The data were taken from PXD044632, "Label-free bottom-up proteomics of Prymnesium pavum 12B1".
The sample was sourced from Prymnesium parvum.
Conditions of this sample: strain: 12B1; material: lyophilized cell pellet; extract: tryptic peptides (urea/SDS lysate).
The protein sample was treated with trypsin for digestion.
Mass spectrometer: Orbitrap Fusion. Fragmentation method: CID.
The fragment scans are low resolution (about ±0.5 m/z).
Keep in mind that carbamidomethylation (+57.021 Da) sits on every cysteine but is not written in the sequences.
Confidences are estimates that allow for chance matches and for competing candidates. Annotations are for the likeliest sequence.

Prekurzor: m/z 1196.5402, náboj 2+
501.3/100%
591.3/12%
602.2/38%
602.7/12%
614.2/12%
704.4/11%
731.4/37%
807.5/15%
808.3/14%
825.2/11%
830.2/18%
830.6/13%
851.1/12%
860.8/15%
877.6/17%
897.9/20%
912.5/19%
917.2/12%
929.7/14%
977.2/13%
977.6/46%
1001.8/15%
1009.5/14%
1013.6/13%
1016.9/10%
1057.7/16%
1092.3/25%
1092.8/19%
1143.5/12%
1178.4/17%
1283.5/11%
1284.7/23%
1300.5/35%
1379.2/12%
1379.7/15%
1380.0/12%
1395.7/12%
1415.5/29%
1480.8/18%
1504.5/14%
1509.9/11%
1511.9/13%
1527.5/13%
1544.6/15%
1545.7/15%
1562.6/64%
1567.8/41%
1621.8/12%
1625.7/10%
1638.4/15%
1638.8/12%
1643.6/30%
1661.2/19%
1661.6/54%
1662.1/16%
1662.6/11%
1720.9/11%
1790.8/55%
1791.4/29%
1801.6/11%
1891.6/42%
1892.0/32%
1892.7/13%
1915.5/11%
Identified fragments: 501.3 [y5]; 1562.6 [b14]; 1790.8 [b16]; 1661.6 [b15]; 977.6 [y9]; 1891.6 [b17]; 1567.8 [y15]; 602.2 [y6]; 731.4 [y7]; 1300.5 [b12]; 1643.6 [b15-H2O]; 1415.5 [b13]; 1092.3 [y10]; 912.5 [b8]; 1480.8 [y14]; 830.2 [y8]; 1545.7 [b14-NH3]; 1379.7 [y13]; 807.5 [b7-H2O]; 1544.6 [b14-H2O]; 1013.6 [b9]; 1638.8 [y16]; 591.3 [b5]; 1621.8 [y16-NH3]; 1801.6 [y17]; 825.2 [b7]; 1283.5 [b12-NH3]
Best candidate: DITFNYASTDTADFVQ(deam)TPTANV, probability 0.99
Modifications: deamidation on Q16 | Elemental formula: C105H154N24O40 | Precursor mass error: -4.0 ppm | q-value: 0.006 | Protein: Ribulose bisphosphate carboxylase large chain (rbcL, Q9GFX2) | Location: 438-459 | Species: Prymnesium parvum | Order not shown by the fragments: D1-N5, D10-A12, P18-V22